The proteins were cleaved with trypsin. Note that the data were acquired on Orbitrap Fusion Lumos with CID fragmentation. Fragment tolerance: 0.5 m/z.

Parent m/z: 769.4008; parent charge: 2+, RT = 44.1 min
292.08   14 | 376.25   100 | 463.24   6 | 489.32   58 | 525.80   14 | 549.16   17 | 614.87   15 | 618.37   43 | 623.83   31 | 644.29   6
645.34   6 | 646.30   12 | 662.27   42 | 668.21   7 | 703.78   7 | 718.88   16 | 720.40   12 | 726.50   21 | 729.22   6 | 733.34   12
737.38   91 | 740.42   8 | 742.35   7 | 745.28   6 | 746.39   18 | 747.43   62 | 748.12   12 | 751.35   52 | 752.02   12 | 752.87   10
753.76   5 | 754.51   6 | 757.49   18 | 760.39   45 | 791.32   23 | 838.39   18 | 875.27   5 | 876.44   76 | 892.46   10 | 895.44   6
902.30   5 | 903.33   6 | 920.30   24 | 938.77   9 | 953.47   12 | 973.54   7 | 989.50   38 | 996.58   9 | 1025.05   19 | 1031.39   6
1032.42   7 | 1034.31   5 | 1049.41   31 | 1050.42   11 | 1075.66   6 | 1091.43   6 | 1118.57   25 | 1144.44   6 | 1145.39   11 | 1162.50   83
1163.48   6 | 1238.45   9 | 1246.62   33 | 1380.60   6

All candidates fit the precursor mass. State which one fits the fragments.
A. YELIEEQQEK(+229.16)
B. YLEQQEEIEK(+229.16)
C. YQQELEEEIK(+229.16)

Final answer: C, YQQELEEEIK(+229.16). Matched b and y ions by option: 3 for A, 8 for B and 16 for C.

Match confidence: 99%
Annotated peaks:
292.08: b2
376.25: y1
489.32: y2
549.16: b4
614.87: y8-H2O(2+)
618.37: y3
623.83: y8(2+)
644.29: b5-H2O
662.27: b5
747.43: y4
760.39: precursor-H2O(2+)
791.32: b6
876.44: y5
902.30: b7-H2O
903.33: b7-NH3
920.30: b7
989.50: y6
1031.39: b8-H2O
1032.42: b8-NH3
1049.41: b8
1050.42: b8 isotope
1118.57: y7
1144.44: b9-H2O
1145.39: b9-NH3
1162.50: b9
1163.48: b9 isotope
1246.62: y8